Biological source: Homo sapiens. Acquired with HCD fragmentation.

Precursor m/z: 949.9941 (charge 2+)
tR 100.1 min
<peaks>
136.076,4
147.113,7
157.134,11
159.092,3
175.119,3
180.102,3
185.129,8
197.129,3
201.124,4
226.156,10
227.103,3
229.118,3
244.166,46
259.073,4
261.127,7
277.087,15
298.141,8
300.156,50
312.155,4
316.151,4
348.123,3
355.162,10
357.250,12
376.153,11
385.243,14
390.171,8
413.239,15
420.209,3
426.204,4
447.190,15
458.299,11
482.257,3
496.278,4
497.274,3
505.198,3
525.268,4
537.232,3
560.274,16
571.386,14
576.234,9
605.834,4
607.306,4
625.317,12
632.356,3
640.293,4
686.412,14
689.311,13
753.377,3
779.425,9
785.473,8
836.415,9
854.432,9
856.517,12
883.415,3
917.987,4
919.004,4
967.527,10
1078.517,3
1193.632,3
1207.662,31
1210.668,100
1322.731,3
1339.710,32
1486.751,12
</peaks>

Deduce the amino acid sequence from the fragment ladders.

From precursor m/z 949.9941 and charge 2+, the neutral mass comes to 1897.974 Da.

y-ion ladder, read starting at the C-terminus, from H2O plus a proton (19.018):
y1 147.113: +128.095 = K
y2 244.166: +97.053 = P
y3 357.250: +113.084 = L/I
y4 458.299: +101.049 = T
y5 571.386: +113.087 = L/I
y6 686.412: +115.026 = D
y7 785.473: +99.061 = V
y8 856.517: +71.044 = A
y 1210.668: +354.151 = a gap of unknown composition
y 1339.710: +129.042 = E
y 1486.751: +147.041 = M(+15.99)
Spacing between the final y ion and MH+: 412.23 = a gap of unknown composition

For the b series, read from the N-terminus and start from a proton (1.007):
b2 185.129: +184.122 = a gap, perhaps A + L/I
b3 300.156: +115.027 = D
b4 413.239: +113.083 = L/I
b5 560.274: +147.035 = M(+15.99)
b6 689.311: +129.037 = E

From these steps alone: (184.122 Da)DLM(ox)E(354.151 Da)AVDLTLPK. L is written for L/I.

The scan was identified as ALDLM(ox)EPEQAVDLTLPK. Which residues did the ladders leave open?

Gap 184.122 -> AL (184.121)
Gap 354.151 -> PEQ (354.154)
Its calculated mass is 1897.971 Da, and the precursor gives 1897.974.

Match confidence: 0.99
Peak annotations: 1210.668 = y11 | 300.156 = b3 | 244.166 = y2 | 1339.710 = y12 | 560.274 = b5 | 277.087 = int M(ox)E | 413.239 = b4 | 571.386 = y5 | 385.243 = a4 | 686.412 = y6 | 689.311 = b6 | 856.517 = y8 | 1486.751 = y13 | 357.250 = y3 | 625.317 = b6-CH4SO | 376.153 = int DLM(ox) | 458.299 = y4 | 157.134 = a2 | 355.162 = int PEQ | 226.156 = y2-H2O | 390.171 = int LM(ox)E | 185.129 = b2 | 785.473 = y7 | 147.113 = y1 | 261.127 = int LM(ox) | 640.293 = int PEQAVD | 496.278 = b5-CH4SO | 259.073 = int M(ox)E-H2O | 525.268 = int PEQAV | 605.834 = y11^2+ | 201.124 = int LD-CO | 505.198 = int DLM(ox)E | 1193.632 = y11-NH3 | 227.103 = int EP | 229.118 = int LD